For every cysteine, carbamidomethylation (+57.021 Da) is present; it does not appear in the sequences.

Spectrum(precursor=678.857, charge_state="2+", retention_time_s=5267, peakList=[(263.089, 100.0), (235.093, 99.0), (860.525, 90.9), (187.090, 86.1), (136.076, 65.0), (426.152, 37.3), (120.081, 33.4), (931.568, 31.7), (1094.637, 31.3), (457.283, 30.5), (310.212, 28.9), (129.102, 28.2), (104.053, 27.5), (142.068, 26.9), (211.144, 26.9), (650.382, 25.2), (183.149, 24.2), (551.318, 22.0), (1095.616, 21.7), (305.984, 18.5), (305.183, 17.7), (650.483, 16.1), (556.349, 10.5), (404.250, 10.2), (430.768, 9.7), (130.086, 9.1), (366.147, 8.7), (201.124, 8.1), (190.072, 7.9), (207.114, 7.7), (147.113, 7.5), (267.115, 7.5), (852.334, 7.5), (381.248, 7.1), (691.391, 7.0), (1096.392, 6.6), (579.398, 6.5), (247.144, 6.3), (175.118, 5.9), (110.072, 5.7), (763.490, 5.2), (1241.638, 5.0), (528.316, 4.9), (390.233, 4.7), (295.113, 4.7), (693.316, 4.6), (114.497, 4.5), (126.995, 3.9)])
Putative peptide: MMYAPIVFVSAK, secure
PTMs: none
Formula: C64H101N13O15S2
Calculated mass: 1355.6982 Da
Share of listed intensity explained: 76%
Species: Clostridioides difficile
Residues whose order the peaks leave open: P5-I6, S10-A11
Fragment matches: M immonium 104.053 | F immonium 120.081 | y1-H2O 129.102 | y1-NH3 130.086 | Y immonium 136.076 | y1 147.113 | PI-CO internal 183.149 | y2-NH3 201.124 | PI internal 211.144 | a2 235.093 | VF internal 247.144 | b2 263.089 | MY-CO internal 267.115 | MY internal 295.113 | y3 305.183 | PIV internal 310.212 | MYA internal 366.147 | APIV internal 381.248 | y4 404.250 | b3 426.152 | y8 2+ 430.768 | y9-H2O 2+ 457.283 | y5 551.318 | PIVFV internal 556.349 | y6 650.382 | y8 860.525 | y9 931.568 | y10 1094.637

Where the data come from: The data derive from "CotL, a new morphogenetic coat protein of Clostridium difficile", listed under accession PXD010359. Biological source: Clostridioides difficile 630. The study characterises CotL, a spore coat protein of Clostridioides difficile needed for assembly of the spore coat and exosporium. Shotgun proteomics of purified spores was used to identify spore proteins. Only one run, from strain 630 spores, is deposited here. Conditions of this sample: strain: 630; material: spores; extract: total spore proteins, urea 8 M. Peptides were generated by digestion with trypsin. Fragment spectra were generated by HCD and measured on Q Exactive HF.